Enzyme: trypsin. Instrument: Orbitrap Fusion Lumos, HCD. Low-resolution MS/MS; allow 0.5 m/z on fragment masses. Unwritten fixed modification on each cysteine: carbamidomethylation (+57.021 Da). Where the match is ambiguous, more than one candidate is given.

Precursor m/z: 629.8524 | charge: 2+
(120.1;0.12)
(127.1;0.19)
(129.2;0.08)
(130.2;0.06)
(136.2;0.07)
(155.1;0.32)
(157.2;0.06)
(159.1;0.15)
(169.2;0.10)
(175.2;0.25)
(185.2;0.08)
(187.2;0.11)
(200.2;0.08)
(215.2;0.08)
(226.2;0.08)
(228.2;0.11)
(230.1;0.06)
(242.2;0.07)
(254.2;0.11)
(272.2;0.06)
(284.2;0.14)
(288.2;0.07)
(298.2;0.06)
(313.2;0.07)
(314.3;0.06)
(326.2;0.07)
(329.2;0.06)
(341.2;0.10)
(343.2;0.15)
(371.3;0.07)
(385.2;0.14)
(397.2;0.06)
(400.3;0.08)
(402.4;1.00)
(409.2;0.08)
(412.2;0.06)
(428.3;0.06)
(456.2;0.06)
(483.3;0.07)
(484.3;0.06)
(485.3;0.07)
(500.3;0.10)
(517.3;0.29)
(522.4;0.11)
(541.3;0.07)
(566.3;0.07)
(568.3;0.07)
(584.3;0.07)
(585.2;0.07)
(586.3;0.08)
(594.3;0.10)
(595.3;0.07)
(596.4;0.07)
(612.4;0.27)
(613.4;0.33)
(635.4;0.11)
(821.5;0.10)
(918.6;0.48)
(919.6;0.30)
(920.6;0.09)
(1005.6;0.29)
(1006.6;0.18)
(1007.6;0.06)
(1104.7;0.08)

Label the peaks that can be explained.
a2 at 127.1; Imm-Y at 136.2; b2 at 155.1; y1-H2O at 157.2; Imm-W at 159.1; y1 at 175.2; a3 at 226.2; y2-H2O at 228.2; b3 at 254.2; a4 at 313.2; b4 at 341.2; y3 at 409.2; y4 at 522.4; a6 at 596.4; y5 at 635.4; y6 at 821.5; y7 at 918.6; y7 M+1 at 919.6; y8 at 1005.6; y8 M+1 at 1006.6; y9 at 1104.7

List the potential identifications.
GPVSPWLLYAR - high, 99%

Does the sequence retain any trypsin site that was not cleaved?
Zero.

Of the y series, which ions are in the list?
y1, y3, y4, y5, y6, y7, y8 and y9.